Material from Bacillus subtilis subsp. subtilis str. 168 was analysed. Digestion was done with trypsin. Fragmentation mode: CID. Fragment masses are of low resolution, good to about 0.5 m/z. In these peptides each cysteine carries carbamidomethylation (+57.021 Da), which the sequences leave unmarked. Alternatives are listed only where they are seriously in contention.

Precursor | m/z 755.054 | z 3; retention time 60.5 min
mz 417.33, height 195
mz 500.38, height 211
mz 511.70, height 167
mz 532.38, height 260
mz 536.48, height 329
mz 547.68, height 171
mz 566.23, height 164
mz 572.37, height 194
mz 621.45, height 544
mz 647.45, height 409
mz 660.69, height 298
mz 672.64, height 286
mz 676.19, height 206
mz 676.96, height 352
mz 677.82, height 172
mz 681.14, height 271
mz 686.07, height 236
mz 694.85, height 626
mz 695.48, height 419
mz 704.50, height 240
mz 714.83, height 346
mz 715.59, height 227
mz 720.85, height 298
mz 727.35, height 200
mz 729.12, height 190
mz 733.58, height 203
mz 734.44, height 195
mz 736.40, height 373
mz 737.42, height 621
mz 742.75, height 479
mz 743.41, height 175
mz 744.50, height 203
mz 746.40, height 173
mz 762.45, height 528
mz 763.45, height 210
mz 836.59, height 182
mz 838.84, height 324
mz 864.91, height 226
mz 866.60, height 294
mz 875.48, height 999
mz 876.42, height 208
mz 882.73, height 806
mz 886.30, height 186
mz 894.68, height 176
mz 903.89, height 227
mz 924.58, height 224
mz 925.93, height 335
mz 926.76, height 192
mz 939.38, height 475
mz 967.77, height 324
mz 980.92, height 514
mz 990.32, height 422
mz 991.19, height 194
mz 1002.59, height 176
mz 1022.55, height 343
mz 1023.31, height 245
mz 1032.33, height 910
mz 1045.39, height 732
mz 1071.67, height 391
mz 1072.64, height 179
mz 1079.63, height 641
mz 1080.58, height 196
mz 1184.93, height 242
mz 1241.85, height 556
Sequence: SLDAINELSKLGFLDDDIER 99%
Monoisotopic mass: 2262.1380 Da
Share of listed intensity explained: 53%
Protein match: Uncharacterized protein YqaP (yqaP, P45913)
Residues: 38-57
Taxon: Bacillus subtilis
Precursor neutral mass: 2262.140 Da
Residues whose order the peaks leave open: S1-L2, D3-A4, N6-E7, S9-K10
Labelled peaks: 417.33 y3 | 500.38 b5 | 532.38 y4 | 536.48 b10++ | 621.45 b12++ | 647.45 y5 | 686.07 b13-H2O++ | 694.85 b13++ | 704.50 y12++ | 743.41 b7 | 762.45 y6 | 763.45 y6 isotope | 866.60 b16++ | 875.48 y7 | 876.42 y7 isotope | 882.73 y15++ | 939.38 y16++ | 980.92 b18++ | 1022.55 y8 | 1032.33 y18++ | 1045.39 b19++ | 1071.67 b10 | 1072.64 b10 isotope | 1079.63 y9 | 1080.58 y9 isotope | 1241.85 b12